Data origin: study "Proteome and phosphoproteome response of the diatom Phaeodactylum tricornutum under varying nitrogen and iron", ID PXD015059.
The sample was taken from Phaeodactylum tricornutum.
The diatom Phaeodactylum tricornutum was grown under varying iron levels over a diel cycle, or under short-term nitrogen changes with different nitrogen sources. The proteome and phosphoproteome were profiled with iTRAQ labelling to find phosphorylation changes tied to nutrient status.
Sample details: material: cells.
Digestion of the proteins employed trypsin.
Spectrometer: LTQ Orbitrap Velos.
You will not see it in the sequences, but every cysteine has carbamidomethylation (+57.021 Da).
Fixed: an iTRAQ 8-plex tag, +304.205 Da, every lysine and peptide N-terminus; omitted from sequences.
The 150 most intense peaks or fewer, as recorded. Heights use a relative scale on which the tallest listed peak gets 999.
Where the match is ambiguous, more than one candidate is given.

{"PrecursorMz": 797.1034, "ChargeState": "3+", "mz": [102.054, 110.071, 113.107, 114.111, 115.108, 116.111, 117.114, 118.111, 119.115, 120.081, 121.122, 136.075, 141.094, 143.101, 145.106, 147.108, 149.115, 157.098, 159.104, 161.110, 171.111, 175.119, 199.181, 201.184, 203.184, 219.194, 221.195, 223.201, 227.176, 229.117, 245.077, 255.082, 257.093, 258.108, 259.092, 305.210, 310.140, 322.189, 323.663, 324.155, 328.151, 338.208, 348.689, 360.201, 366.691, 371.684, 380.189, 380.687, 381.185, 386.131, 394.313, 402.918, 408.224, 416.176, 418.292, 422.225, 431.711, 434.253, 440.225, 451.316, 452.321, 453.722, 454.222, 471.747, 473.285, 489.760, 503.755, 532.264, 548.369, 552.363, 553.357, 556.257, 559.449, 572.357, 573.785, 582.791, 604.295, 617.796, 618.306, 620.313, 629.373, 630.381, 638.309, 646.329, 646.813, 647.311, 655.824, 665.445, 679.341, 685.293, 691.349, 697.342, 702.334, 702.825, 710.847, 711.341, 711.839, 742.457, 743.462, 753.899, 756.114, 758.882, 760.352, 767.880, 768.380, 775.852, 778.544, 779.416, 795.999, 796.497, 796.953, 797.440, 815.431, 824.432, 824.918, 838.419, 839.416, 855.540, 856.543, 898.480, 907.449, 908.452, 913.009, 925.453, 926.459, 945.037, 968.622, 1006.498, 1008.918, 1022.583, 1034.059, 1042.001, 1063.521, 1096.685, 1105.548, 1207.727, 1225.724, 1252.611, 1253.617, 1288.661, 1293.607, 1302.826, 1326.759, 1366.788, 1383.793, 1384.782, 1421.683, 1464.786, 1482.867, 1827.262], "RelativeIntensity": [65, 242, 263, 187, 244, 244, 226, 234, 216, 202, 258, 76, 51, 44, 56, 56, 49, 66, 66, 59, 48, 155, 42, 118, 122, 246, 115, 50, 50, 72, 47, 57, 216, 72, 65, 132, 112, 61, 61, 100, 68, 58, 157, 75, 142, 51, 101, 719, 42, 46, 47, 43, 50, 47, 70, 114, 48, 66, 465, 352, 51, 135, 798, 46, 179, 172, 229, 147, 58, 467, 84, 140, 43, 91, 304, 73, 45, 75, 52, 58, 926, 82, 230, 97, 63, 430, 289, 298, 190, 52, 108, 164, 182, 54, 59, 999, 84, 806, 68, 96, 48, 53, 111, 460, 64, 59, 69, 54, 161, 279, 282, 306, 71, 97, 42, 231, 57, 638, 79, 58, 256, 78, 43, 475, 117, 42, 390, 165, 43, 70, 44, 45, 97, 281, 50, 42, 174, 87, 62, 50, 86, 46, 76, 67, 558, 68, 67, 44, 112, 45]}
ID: M(+15.99)GHNFVGTEQLLLGVIGQR (firm)
Mods: oxidation on M1 | Molecular formula: C98[13C]7H173N30[15N]O30S | Bond coverage: 15 of 18 | Protein match: ATP-dependent clp protease ATP-binding subunit (clpC, A0A6B9XNB8) | Protein positions: 23-41 | Organism: Phaeodactylum tricornutum | Order taken from the database: M1-H3, G17-Q18
Fragment ions: 102.05 [imm. E], 110.07 [imm. H], 113.11 [reporter], 114.11 [reporter], 115.11 [reporter], 116.11 [reporter], 117.11 [reporter], 118.11 [reporter], 119.12 [reporter], 121.12 [reporter], 157.10 [int VG], 171.11 [int LG], 175.12 [y1], 199.18 [int LL-CO], 227.18 [int LL], 258.11 [int EQ], 305.21 [intact tag], 323.66 [b3++], 360.20 [y3], 371.68 [b4-H2O++], 380.69 [b4++], 381.19 [b4++ 13C], 416.18 [int GTEQ], 454.22 [b5++], 473.29 [y4], 503.76 [b6++], 532.26 [b7++], 572.36 [y5], 573.79 [b8-H2O++], 582.79 [b8++], 629.37 [y6], 630.38 [y6 13C], 638.31 [b9-H2O++], 646.33 [b3], 647.31 [b9++], 702.33 [b10-H2O++], 702.83 [b10-NH3++], 711.34 [b10++], 711.84 [b10++ 13C], 742.46 [y7], 743.46 [y7 13C], 758.88 [b11-H2O++], 767.88 [b11++], 768.38 [b11++ 13C], 815.43 [b12-H2O++], 824.43 [b12++], 855.54 [y8], 856.54 [y8 13C], 907.45 [b5], 908.45 [b5 13C], 968.62 [y9], 1006.50 [b6], 1063.52 [b7], 1096.69 [y10], 1207.73 [y11-H2O], 1225.72 [y11], 1293.61 [b9], 1326.76 [y12], 1366.79 [y13-NH3], 1383.79 [y13], 1421.68 [b10], 1482.87 [y14]